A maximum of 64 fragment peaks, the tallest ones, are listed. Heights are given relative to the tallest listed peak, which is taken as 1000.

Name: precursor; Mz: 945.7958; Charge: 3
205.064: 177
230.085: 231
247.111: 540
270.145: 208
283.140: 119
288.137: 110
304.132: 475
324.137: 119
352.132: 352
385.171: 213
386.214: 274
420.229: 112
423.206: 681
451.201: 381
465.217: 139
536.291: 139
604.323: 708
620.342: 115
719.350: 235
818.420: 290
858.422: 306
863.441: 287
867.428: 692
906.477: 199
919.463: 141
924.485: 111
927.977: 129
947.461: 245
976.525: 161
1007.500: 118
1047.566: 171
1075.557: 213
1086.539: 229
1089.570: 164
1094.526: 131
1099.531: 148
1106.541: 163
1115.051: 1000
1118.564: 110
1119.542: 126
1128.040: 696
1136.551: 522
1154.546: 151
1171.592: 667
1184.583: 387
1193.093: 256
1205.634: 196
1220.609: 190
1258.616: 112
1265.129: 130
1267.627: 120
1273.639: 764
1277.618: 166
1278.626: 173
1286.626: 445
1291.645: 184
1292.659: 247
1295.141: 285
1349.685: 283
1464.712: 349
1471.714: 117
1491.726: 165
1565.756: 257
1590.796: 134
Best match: unidentified
Neutral mass: 2834.366 Da

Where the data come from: Digestion: trypsin. Fragmentation: HCD; instrument: Q Exactive HF.